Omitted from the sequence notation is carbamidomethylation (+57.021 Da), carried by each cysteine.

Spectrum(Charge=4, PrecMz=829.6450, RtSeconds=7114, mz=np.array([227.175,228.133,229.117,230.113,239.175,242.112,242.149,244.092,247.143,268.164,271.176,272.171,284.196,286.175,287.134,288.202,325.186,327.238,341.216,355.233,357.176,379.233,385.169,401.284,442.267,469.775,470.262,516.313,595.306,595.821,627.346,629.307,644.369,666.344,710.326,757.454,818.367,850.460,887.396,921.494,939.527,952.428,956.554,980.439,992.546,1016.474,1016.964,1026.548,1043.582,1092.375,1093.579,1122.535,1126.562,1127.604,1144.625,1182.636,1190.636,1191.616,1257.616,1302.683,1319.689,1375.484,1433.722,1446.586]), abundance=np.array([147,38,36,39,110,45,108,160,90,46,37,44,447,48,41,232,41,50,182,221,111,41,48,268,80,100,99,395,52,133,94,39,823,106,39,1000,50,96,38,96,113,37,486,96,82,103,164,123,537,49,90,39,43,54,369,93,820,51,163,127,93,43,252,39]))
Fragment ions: y2 288.202 | y3 401.284 | y4 516.313 | y5 644.369 | y6 757.454 | y6++ 379.233 | y8 956.554 | y9 1043.582 | y10 1144.625 | y12 1302.683 | b3 284.196 | b4 355.233 | b5 442.267 | b8 818.367 | b13 1446.586 | y2-NH3 271.176 | y5-NH3 627.346 | y8-NH3 939.527 | y8-H2O++ 469.775 | y8-NH3++ 470.262 | y9-NH3 1026.548 | y10-NH3 1127.604 | a4 327.238 | II internal 227.175 | IGG internal 228.133 | DI internal 229.117 | IQ internal 242.149 | NE internal 244.092 | QGT internal 287.134 | IQD internal 357.176
Candidate sequences:
1. AVLASM[Oxidation]DNENM[Oxidation]HTPDIGGQGTTSQAIQDIIR (prob. 90%)
Precursor mass error: +0.1 ppm
Bond coverage: 14 of 30
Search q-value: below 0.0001
Taxon: Mus musculus

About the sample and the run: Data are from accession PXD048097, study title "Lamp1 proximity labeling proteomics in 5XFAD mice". organism=Mus musculus. Recorded for this sample: treatment: proximity labeling with Lamp1 bait. Proteolysis was carried out with trypsin. Tandem mass spectra were obtained on Q Exactive by means of HCD fragmentation.